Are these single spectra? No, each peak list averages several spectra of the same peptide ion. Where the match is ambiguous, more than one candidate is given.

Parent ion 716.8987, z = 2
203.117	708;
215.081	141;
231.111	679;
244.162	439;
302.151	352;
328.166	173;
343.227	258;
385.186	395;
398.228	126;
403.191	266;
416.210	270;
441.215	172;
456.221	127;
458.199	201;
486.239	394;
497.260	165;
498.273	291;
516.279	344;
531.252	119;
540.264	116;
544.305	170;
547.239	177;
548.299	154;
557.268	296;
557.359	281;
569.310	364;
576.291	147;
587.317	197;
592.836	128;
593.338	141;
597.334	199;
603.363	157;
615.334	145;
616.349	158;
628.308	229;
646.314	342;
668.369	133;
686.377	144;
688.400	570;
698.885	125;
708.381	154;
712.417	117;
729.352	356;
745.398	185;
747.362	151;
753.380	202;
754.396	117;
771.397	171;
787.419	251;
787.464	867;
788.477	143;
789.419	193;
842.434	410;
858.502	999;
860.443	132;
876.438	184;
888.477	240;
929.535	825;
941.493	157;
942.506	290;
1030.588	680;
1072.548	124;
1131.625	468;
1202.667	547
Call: MVATTAAVMTIVPK (confidence 99%)
Elemental formula: C63H113N15O18S2 | Share of listed intensity explained: 59%
Assignments:
203.117	708 = a2;
215.081	141 = ?;
231.111	679 = b2;
244.162	439 = y2;
302.151	352 = b3;
328.166	173 = ?;
343.227	258 = y3;
385.186	395 = b4-H2O;
398.228	126 = ?;
403.191	266 = b4;
416.210	270 = ?;
441.215	172 = ?;
456.221	127 = ?;
458.199	201 = ?;
486.239	394 = b5-H2O;
497.260	165 = ?;
498.273	291 = ?;
516.279	344 = ?;
531.252	119 = ?;
540.264	116 = ?;
544.305	170 = ?;
547.239	177 = ?;
548.299	154 = ?;
557.268	296 = b6-H2O;
557.359	281 = y5;
569.310	364 = ?;
576.291	147 = ?;
587.317	197 = ?;
592.836	128 = y12-H2O++;
593.338	141 = y12-NH3++;
597.334	199 = ?;
603.363	157 = ?;
615.334	145 = ?;
616.349	158 = ?;
628.308	229 = b7-H2O;
646.314	342 = b7;
668.369	133 = ?;
686.377	144 = ?;
688.400	570 = y6;
698.885	125 = ?;
708.381	154 = precursor-NH3++;
712.417	117 = ?;
729.352	356 = ?;
745.398	185 = b8;
747.362	151 = ?;
753.380	202 = ?;
754.396	117 = ?;
771.397	171 = ?;
787.419	251 = ?;
787.464	867 = y7;
788.477	143 = y7 13C;
789.419	193 = ?;
842.434	410 = ?;
858.502	999 = y8;
860.443	132 = ?;
876.438	184 = b9;
888.477	240 = ?;
929.535	825 = y9;
941.493	157 = ?;
942.506	290 = ?;
1030.588	680 = y10;
1072.548	124 = b11-H2O;
1131.625	468 = y11;
1202.667	547 = y12

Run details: The biological material was derived from Zea mays. Note that fragmentation was by CID.